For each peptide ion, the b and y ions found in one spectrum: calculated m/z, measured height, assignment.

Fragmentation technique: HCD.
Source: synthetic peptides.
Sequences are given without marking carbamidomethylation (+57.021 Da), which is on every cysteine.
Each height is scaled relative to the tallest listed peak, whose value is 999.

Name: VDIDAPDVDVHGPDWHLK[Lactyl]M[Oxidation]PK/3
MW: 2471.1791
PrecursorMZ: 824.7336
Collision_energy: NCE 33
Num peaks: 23
147.113 262 y1
215.103 292 b2
244.166 999 y2
328.187 27 b3
391.201 58 y3
443.214 79 b4
514.251 19 b5
591.317 76 y4
648.824 22 y10²⁺
704.401 50 y5
717.353 155 y11²⁺
766.888 110 y12²⁺
841.460 35 y6
873.935 75 y14²⁺
931.449 28 y15²⁺
979.975 242 y16²⁺
1015.494 107 y17²⁺
1027.539 115 y7
1041.500 73 b18²⁺
1073.007 69 y18²⁺
1239.619 88 y9
1296.641 211 y10
1433.699 110 y11

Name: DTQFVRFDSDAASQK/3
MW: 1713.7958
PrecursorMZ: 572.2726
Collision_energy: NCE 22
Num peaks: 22
147.113 20 y1
217.082 245 b2
345.140 102 b3
353.672 20 y7²⁺
362.203 31 y3
374.193 51 b6²⁺
433.241 51 y4
492.209 82 b4
504.278 71 y5
505.241 31 b8²⁺
548.757 20 b9²⁺
562.770 255 y10²⁺
591.277 31 b5
606.270 20 b10²⁺
612.304 387 y11²⁺
619.305 51 y6
641.789 20 b11²⁺
685.839 999 y12²⁺
706.337 82 y7
749.868 652 y13²⁺
821.364 20 y8
1009.474 20 b8

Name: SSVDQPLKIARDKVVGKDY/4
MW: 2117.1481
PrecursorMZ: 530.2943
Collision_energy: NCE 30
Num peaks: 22
175.071 271 b2
182.081 206 y1
297.108 87 y2
389.167 11 b4
464.605 11 y12³⁺
482.225 76 y4
534.651 152 y14³⁺
575.814 22 y10²⁺
577.337 98 y15³⁺
581.293 76 y5
615.679 586 y16³⁺
632.356 65 y11²⁺
646.365 22 b18³⁺
648.702 999 y17³⁺
677.713 413 y18³⁺
696.404 65 y12²⁺
719.904 22 b13²⁺
752.946 22 y13²⁺
801.472 369 y14²⁺
808.456 22 y7
865.502 33 y15²⁺
923.015 76 y16²⁺

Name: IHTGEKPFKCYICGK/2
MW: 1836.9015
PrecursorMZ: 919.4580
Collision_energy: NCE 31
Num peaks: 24
204.134 158 y2
251.150 999 b2
352.198 315 b3
364.165 841 y3
477.249 158 y4
538.262 263 b5
640.312 158 y5
650.831 53 y10²⁺
666.357 263 b6
681.337 53 b11²⁺
794.387 631 y13²⁺
800.343 210 y6
817.895 210 b13²⁺
846.405 105 b14²⁺
862.916 526 y14²⁺
928.438 158 y7
1038.573 53 b9
1172.559 841 y9
1300.654 158 y10
1361.667 105 b11
1474.751 210 b12
1486.718 210 y12
1587.766 473 y13
1634.782 53 b13

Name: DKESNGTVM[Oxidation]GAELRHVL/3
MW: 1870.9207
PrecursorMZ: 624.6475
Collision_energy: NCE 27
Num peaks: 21
132.102 368 y1
231.170 473 y2
244.129 526 b2
368.229 158 y3
373.172 421 b3
521.279 579 y9²⁺
524.330 210 y4
570.813 105 y10²⁺
637.414 210 y5
649.848 210 y12²⁺
706.869 210 y13²⁺
732.316 210 b7
750.385 999 y14²⁺
752.857 263 b14²⁺
766.457 315 y6
814.907 946 y15²⁺
821.386 894 b15²⁺
831.384 210 b8
837.494 210 y7
894.516 631 y8
1041.551 263 y9

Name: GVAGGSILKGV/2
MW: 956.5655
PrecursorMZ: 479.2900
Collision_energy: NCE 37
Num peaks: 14
118.086 80 y1
157.097 999 b2
175.108 100 y2
228.134 130 b3
285.156 30 b4
303.203 829 y3
416.287 400 y4
529.371 70 y5
616.403 50 y6
673.424 90 y7
730.446 200 y8
783.472 40 b9
801.483 160 y9
840.494 20 b10

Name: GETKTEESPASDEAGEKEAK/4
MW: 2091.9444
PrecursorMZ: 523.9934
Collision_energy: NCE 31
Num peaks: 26
147.113 80 y1
187.071 140 b2
218.150 200 y2
347.193 30 y3
366.698 130 y7²⁺
411.198 949 y12³⁺
431.219 70 y8²⁺
440.209 80 y13³⁺
475.287 60 y4
488.733 60 y9²⁺
515.738 40 b10²⁺
532.249 390 y10²⁺
567.767 370 y11²⁺
602.618 30 y17³⁺
616.294 999 y12²⁺
636.301 140 y18³⁺
646.304 70 b6
659.810 120 y13²⁺
661.352 190 y6
732.389 110 y7
775.347 150 b7
839.376 80 y16²⁺
861.431 60 y8
862.379 150 b8
976.458 40 y9
1063.490 80 y10

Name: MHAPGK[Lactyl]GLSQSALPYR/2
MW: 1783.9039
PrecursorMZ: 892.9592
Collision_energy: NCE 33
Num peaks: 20
175.119 81 y1
269.107 750 b2
338.182 22 y2
340.144 613 b3
435.235 172 y3
548.319 28 y4
694.334 30 b6
706.388 49 y6
723.391 165 y13²⁺
758.910 104 y14²⁺
827.439 27 y15²⁺
834.447 41 y7
921.479 98 y8
1034.563 33 y9
1091.584 196 y10
1291.700 31 y11
1348.722 98 y12
1350.683 21 b13
1445.775 999 y13
1516.812 298 y14

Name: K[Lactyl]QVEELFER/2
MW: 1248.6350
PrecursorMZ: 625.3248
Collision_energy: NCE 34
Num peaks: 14
175.119 172 y1
304.162 44 y2
329.182 365 b2
428.250 91 b3
451.230 98 y3
461.237 5 y7²⁺
557.293 7 b4
564.314 134 y4
686.336 10 b5
693.357 180 y5
799.420 7 b6
822.399 450 y6
921.468 999 y7
1049.526 210 y8

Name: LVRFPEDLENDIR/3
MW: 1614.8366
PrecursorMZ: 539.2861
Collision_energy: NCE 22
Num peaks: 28
175.119 90 y1
213.160 110 b2
259.140 20 y4²⁺
288.203 400 y2
307.195 60 b5²⁺
323.661 70 y5²⁺
369.261 50 b3
371.716 230 b6²⁺
380.203 170 y6²⁺
403.230 130 y3
429.229 490 b7²⁺
437.717 40 y7²⁺
485.771 519 b8²⁺
516.329 100 b4
517.273 859 y4
550.293 350 b9²⁺
607.314 50 b10²⁺
646.315 999 y5
664.828 140 b11²⁺
702.349 430 y11²⁺
742.425 190 b6
751.884 140 y12²⁺
759.400 210 y6
857.452 619 b7
874.427 250 y7
970.536 210 b8
1003.469 20 y8
1099.578 50 b9